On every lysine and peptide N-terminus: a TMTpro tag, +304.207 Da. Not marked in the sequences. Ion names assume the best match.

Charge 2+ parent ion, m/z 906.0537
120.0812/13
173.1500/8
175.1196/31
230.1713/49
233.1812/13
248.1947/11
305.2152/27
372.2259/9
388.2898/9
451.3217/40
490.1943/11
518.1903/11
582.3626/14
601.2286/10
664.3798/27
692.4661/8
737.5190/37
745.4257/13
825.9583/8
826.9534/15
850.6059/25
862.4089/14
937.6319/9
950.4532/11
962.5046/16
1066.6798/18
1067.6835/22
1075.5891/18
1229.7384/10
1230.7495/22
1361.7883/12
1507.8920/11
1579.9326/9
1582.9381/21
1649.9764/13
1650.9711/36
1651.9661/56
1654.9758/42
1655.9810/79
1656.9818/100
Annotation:
  451.3217 y1
  737.5190 b1
  305.2152 cleaved tag
  850.6059 b2
  1067.6835 b4 iso1
  1066.6798 b4
  582.3626 y2
  745.4257 y3
  1229.7384 b5
  937.6319 b3
Possible identities:
1. KLSEYMK (prob. 0.99)
Modified residues: only the fixed ones
Molecular formula: C64[13C]21H142N12[15N]6O21S
Bonds covered: 6 of 6
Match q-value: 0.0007
Protein: Protein RUFY3 (Rufy3, Q9D394)
Position in protein: 175-181
Precursor neutral mass: 1810.093 Da
Order not shown by the fragments: none

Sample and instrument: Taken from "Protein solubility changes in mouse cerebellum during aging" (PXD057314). Source species: Mus musculus. Sample details: run type: fraction series; material: cerebellum; fraction: 30. Enzymatic digestion was performed using trypsin. MS2 spectra: HCD, acquired on Orbitrap Exploris 480.